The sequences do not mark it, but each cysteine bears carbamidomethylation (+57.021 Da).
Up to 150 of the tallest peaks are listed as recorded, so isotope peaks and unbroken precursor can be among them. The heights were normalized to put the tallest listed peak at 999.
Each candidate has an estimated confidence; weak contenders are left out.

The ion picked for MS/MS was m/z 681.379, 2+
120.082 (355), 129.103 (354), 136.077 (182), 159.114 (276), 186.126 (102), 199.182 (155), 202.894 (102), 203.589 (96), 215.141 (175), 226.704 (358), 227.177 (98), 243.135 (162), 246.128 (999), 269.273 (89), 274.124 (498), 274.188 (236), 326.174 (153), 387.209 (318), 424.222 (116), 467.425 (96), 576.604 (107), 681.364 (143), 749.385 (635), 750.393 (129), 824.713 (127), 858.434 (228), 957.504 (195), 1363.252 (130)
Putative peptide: CILLIPDIYNK
Conf.: 90%
PTMs: only the fixed ones
Molecular formula: C63H104N14O17S
Explained intensity: 53%
Stretches of unproven order: C1-I2, P6-I8, Y9-K11
Peak assignments:
129.103  y1-18
136.077  imm(Y)
199.182  IL-28 internal
227.177  IL internal
246.128  a2
274.124  b2
387.209  b3
424.222  y3
749.385  y6
750.393  y6 iso1

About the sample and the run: The sample was obtained from Homo sapiens. Conditions of this sample: strain: HEK293T; material: nuclear extract; extract: pull-down with biotinylated G4-containing core promoter DNA; treatment: vehicle (DMSO). The peptides result from digestion with trypsin. The instrument in this experiment was Orbitrap Exploris 480; ions were fragmented by HCD.